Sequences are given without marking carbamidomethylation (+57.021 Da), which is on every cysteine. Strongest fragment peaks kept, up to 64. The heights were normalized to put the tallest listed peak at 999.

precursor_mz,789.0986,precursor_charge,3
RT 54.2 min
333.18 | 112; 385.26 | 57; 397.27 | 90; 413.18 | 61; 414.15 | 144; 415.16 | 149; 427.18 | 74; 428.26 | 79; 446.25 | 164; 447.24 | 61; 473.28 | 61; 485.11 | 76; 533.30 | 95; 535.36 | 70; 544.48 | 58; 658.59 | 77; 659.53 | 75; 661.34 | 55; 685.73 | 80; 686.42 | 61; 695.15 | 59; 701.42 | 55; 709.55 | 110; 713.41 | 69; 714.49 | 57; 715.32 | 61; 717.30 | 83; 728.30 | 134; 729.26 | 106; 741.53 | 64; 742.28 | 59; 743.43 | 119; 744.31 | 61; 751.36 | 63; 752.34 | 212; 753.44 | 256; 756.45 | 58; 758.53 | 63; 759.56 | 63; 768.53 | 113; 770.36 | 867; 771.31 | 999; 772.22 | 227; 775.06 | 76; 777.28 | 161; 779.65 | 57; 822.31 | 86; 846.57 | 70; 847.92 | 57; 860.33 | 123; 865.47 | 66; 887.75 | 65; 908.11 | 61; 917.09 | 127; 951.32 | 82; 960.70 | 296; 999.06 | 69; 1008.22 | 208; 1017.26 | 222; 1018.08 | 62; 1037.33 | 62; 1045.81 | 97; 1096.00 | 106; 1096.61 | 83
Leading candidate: KNLIFSPESISTALAM(+15.99)LSLGTR (confidence 90%)
Mods: oxidation on M16
Error: +0.7 ppm
Share of listed intensity explained: 23%
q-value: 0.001
Neutral mass: 2364.274 Da
Explained peaks:
- b18++, 960.70
- b19++, 1017.26
- b19-H2O++, 1008.22
- y4, 446.25
- b17++, 917.09
- b16++, 860.33
- y3, 333.18
- b21++, 1096.00
- b20++, 1045.81
- y5, 533.30
- y7++, 397.27
- y4-H2O, 428.26
- b14++, 751.36
- y4 13C, 447.24

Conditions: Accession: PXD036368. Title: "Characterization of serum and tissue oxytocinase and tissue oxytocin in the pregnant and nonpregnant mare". Sample species: Equus caballus. Peptides were generated by digestion with trypsin. Data were collected on Orbitrap Fusion. The fragment scans are low resolution (about ±0.5 m/z).